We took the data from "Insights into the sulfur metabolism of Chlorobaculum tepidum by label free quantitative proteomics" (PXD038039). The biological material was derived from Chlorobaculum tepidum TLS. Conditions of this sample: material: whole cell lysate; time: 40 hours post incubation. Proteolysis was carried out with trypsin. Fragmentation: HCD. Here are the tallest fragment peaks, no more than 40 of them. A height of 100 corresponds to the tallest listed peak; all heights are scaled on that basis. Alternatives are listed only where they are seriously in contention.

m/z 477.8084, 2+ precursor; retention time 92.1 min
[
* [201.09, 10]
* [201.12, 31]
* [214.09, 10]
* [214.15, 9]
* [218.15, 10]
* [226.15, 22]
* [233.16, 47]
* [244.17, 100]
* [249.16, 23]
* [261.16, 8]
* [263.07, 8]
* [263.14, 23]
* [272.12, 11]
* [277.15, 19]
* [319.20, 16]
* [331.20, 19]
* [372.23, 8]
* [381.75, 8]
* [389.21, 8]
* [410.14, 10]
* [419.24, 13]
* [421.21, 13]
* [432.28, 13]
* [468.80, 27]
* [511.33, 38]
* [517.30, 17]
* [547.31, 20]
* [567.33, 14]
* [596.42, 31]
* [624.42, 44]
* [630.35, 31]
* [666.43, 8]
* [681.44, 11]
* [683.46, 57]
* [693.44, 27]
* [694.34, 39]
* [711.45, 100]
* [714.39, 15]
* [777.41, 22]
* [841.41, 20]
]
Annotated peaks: 226.15 (y2-H2O), 244.17 (y2), 249.16 (y5-H2O^2), 331.20 (y3), 468.80 (parent-H2O^2), 511.33 (b5), 596.42 (a6), 624.42 (b6), 683.46 (a7), 693.44 (b7-H2O), 711.45 (b7)
Proposed peptide: RLGIALSPK, 90%
Modified residues: none | Formula: C43H79N13O11 | Calculated monoisotopic mass: 953.6022 Da | Precursor mass error: +0.0 ppm | Bond coverage: 3 of 8 | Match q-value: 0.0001 | Protein match: Small ribosomal subunit protein uS4 (rpsD, P59129)
Likely also present: LFM(+15.99)DITAK/2 at m/z 477.75, with 218.15 (y2), 261.16 (b2), 319.20 (y3), 432.28 (y4), 547.31 (y5), 694.34 (y6), 841.41 (y7)